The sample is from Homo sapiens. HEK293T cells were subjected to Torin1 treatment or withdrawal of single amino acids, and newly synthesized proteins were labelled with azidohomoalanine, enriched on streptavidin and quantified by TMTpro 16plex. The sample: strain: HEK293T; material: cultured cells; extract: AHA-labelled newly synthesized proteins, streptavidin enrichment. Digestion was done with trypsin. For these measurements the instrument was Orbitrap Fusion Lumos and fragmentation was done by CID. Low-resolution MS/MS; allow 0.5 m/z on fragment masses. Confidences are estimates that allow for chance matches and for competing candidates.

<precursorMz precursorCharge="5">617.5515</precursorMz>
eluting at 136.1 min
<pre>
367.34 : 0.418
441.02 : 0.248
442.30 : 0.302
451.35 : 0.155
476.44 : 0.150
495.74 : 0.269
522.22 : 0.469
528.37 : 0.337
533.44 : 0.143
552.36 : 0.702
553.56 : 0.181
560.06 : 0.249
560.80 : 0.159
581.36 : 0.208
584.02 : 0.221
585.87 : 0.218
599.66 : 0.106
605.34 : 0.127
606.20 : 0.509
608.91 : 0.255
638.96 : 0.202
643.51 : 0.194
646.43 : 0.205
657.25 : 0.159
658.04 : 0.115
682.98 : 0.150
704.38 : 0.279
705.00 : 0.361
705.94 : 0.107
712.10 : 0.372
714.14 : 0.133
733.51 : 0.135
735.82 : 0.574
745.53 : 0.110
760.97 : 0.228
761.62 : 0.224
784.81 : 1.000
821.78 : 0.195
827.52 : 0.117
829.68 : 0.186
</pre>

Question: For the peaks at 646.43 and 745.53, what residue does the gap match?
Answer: The residue mass of valine (V) is 99.07, which matches the gap of 99.10.

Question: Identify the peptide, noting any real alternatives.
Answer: [TMTpro]-HYQFASGAFLHIK[TMTpro]ETVLSALSR
Match confidence: firm
Lower-ranked matches: n/a

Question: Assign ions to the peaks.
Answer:
y19+++ 784.81
y18+++ 735.82
b11+++ 522.22
b3++ 367.34
y17+++ 712.10
b1 442.30
b4++ 441.02
y11++ 760.97
b8++ 584.02
y6 646.43
y12++ 829.68
b5++ 476.44
y5 533.44
b3 733.51
b10++ 714.14
b2 605.34
y7 745.53

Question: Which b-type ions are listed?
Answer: b1, b2, b3, b4, b5, b8, b10 and b11.

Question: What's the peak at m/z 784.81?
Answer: The peak at m/z 784.81 is the ion y19+++, which here means the last 19 residues (FASGAFLHIKETVLSALSR), charge 3+.

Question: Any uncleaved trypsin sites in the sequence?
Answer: 1 left uncut: after K13.